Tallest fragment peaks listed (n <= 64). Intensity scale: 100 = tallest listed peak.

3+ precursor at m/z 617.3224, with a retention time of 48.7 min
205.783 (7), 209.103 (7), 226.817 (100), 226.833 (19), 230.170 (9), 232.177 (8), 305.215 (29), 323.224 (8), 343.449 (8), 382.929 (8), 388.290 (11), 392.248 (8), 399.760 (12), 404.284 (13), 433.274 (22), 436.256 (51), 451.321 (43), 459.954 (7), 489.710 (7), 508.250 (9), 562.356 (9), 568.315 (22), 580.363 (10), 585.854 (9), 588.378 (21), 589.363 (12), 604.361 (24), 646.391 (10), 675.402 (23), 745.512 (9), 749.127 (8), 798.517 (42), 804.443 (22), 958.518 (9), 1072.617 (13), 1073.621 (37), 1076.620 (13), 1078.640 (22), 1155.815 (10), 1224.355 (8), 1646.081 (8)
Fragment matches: y1 +K[TMTpro] at 451.321, y2 +E at 580.363, b1 +[TMTpro]-V at 404.284, b3 +AE at 604.361, b4 +A at 675.402, b5 +E at 804.443, y2-H2O at 562.356, b7-CH4SO at 958.518, cleaved tag at 305.215
Candidate: [TMTpro]-VAEAEM[Oxidation]ATM[Oxidation]EK[TMTpro]
Confidence: 99%
Modifications: a TMTpro tag on the N-terminus, oxidation on M6, oxidation on M9 and a TMTpro tag on K11 | Elemental formula: C65[13C]14H134N14[15N]4O27S2 | Precursor mass error: -0.2 ppm | Residues the ladder does not order: A2-E3, M6-M9

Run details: Cleaved with trypsin. Acquisition was done on Orbitrap Fusion Lumos.